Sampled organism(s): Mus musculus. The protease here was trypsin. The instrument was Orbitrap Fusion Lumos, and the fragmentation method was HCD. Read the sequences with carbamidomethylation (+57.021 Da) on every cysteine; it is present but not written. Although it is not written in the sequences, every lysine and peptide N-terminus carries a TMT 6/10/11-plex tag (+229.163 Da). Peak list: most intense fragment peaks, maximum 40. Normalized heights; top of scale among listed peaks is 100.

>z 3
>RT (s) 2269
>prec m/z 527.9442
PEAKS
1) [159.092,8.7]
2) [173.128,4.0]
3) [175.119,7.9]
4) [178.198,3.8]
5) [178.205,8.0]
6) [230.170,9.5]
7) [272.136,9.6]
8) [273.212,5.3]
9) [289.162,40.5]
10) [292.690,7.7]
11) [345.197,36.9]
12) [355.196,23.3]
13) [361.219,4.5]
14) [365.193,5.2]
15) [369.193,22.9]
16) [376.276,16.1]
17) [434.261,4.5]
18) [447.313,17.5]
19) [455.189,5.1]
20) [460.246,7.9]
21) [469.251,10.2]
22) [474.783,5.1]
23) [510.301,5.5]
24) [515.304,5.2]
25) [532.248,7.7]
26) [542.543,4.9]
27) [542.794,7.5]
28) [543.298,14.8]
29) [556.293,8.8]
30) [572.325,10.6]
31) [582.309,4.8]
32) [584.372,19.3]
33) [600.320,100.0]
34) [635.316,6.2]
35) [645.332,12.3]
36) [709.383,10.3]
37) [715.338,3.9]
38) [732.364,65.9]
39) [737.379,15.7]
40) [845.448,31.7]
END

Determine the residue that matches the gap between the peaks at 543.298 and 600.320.
Measured gap 57.022 versus residue mass 57.021: a match to glycine (G).

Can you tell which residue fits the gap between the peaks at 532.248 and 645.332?
The spacing of 113.084 matches leucine or isoleucine (L/I), whose residue mass is 113.084.

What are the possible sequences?
DPTGHLSLQDNR
Posterior probability: 0.99
Not ruled out: none close

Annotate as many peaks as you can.
600.32 b(4), 732.36 y(6), 289.16 y(2), 345.20 b(1), 845.45 y(7), 369.19 b(5) 2+, 737.38 b(5), 543.30 b(3), 645.33 y(5), 572.33 a(4), 709.38 a(5), 469.25 b(7) 2+, 272.14 y(2)-NH3, 230.17 whole tag, 175.12 y(1), 460.25 b(7)-H2O 2+, 532.25 y(4), 515.30 a(3), 582.31 b(4)-H2O, 715.34 y(6)-NH3

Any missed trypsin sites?
Missed cleavages: none.

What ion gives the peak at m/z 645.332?
The peak at m/z 645.332 is y(5): the last 5 residues (LQDNR), charge 1+.

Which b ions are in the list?
b1, b3, b4, b5 and b7.